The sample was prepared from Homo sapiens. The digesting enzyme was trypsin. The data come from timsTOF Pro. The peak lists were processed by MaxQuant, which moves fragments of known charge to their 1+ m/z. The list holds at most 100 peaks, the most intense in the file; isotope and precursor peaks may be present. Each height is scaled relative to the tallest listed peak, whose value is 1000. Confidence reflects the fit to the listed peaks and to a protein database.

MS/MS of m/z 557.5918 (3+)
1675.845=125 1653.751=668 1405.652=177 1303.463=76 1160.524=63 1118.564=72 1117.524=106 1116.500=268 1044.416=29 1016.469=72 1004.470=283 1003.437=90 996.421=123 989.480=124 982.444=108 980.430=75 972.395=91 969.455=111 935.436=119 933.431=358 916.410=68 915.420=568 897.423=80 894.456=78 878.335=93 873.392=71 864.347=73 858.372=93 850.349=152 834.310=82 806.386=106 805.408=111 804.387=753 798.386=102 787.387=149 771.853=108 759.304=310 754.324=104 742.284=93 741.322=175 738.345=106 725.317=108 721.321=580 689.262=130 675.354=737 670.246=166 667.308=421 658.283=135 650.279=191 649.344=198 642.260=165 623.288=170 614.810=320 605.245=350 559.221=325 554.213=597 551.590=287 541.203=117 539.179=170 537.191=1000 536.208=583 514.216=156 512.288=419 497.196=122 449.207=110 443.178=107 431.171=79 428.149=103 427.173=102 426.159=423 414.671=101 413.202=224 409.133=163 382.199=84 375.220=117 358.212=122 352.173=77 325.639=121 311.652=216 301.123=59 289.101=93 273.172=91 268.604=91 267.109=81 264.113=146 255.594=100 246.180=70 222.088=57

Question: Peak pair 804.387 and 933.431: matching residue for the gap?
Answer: The gap is 129.044, which matches glutamate (E), residue mass 129.043.

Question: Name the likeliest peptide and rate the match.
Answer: QHC(cam)QIAEEYHEVK
Confidence in the match: 0.99

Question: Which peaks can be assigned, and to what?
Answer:
ion	m/z
y2	246.180
internal-HE	267.109
b4-H2O++	268.604
b5-NH3++	325.639
y3	375.220
b3-NH3	409.133
b3	426.159
y4	512.288
b4-H2O	536.208
b4-NH3	537.191
p-H2O+++	551.590
b4	554.213
b5-NH3	650.279
b5	667.308
y5	675.354
b6-NH3	721.321
b6	738.345
b12-NH3++	754.324
y12++	771.853
y6	804.387
b7-NH3	850.349
y7-H2O	915.420
y7-NH3	916.410
y7	933.431
b8	996.421
y8	1004.470
y11	1405.652